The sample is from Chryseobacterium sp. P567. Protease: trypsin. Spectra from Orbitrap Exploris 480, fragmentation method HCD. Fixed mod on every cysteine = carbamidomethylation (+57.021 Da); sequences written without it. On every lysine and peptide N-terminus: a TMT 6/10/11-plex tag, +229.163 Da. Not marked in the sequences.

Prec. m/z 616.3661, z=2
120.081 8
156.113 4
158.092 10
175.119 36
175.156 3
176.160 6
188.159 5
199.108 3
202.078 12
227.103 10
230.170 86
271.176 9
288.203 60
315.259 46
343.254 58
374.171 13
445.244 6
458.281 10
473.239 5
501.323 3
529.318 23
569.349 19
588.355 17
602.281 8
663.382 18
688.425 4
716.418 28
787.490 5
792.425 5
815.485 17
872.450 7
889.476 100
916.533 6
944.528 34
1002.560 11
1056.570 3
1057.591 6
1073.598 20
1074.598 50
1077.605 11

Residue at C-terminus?
Arginine, symbol R.

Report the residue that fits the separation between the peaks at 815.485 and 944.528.
The step is 129.043; glutamate (E) has residue mass 129.043 and matches it.

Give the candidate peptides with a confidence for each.
LPEFVELR
ID confidence: 99%

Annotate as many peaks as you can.
Imm-F 120.081 | y1-NH3 158.092 | y1 175.119 | PE-CO internal 199.108 | PE internal 227.103 | tag ion 230.170 | y2-NH3 271.176 | y2 288.203 | a1 315.259 | b1 343.254 | PEF internal 374.171 | y7++ 445.244 | PEFV internal 473.239 | b3 569.349 | PEFVE internal 602.281 | y5 663.382 | a4 688.425 | b4 716.418 | a5 787.490 | y6 792.425 | b5 815.485 | y7-NH3 872.450 | y7 889.476 | a6 916.533 | b6 944.528

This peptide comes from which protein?
TetR/AcrR family transcriptional regulator (EG352_17935, A0A1Z3W7V5, Chryseobacterium indologenes), residues 114 to 121; the same sequence is also encoded elsewhere (other genes: 1).

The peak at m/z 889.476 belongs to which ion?
The ion y7 accounts for m/z 889.476: the last 7 residues (PEFVELR), charge 1+.

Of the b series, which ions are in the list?
b1, b3, b4, b5 and b6.